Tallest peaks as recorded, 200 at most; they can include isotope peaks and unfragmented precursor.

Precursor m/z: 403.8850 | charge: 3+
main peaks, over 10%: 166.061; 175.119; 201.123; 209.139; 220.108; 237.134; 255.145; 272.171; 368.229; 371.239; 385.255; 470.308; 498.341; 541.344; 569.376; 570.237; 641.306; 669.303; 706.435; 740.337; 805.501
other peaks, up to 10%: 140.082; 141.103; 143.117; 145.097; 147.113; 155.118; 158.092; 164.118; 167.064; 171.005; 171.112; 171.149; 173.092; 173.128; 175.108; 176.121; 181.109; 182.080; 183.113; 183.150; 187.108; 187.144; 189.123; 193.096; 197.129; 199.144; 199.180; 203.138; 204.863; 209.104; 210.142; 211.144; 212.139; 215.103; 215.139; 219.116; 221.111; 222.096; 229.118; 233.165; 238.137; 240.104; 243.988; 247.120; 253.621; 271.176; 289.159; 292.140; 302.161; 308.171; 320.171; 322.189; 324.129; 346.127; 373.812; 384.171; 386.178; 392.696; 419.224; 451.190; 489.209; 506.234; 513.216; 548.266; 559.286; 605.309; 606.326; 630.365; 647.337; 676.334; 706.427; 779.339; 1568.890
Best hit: M[Oxidation]VHEGVAVVPR
ID confidence: very strong
Also possible: none found
Formula: C52H88N16O15S | Error: -0.3 ppm | Share of listed intensity explained: 33% | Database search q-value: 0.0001 | Protein match: Serine/threonine-protein kinase/endoribonuclease IRE1 (ERN1, O75460) | Measured neutral mass: 1208.633 Da | Residues the ladder does not order: M1-H3
Interpreted peaks:
175.119  y1
272.171  y2
371.239  y3
470.308  y4
541.344  y5
271.176  y5 2+
384.171  b3
513.216  b4
570.237  b5
669.303  b6
740.337  b7
158.092  y1-NH3
255.145  y2-NH3
183.113  b2-CH4SO
320.171  b3-CH4SO
506.234  b5-CH4SO
219.116  a2
641.306  a6
324.129  internal HEG
176.121  y1 isotope

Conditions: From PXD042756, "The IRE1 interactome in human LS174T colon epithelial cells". Species sampled: Homo sapiens. The sample: strain: LS174T; material: colon epithelial cell line. Peptides were generated by digestion with trypsin. Spectra from Q Exactive. The software merged each recognised isotope cluster into one peak at charge 1.